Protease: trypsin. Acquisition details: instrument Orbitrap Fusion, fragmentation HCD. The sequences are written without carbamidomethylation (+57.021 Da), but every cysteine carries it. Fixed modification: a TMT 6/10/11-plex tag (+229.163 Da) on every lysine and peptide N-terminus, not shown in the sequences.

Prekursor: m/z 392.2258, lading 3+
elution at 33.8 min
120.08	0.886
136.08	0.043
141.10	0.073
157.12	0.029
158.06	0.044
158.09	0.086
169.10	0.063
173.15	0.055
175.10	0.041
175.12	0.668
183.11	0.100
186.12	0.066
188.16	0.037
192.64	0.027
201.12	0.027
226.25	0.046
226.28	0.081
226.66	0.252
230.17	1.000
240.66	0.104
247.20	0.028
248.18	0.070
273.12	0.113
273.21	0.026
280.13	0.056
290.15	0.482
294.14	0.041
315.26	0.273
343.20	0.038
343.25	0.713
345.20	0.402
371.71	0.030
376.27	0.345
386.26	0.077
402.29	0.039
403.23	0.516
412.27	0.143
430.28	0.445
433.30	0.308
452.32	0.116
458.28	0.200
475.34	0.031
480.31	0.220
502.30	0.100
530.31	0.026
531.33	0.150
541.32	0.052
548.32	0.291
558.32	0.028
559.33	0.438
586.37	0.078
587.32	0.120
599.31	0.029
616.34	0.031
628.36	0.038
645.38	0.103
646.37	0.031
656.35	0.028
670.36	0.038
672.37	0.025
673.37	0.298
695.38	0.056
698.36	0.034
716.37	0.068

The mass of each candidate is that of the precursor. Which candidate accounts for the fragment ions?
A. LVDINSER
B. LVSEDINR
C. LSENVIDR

(C)

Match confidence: almost certain
Labelled peaks: y1-NH3 at 158.09; y1 at 175.12; whole tag at 230.17; y2-NH3 at 273.12; y2 at 290.15; a1 at 315.26; b1 at 343.25; a2 at 402.29; y3 at 403.23; b2-H2O at 412.27; b2 at 430.28; y4 at 502.30; a3 at 531.33; b3-H2O at 541.32; b3 at 559.33; y5-NH3 at 599.31; y5 at 616.34; a4 at 645.38; b4-NH3 at 656.35; b4 at 673.37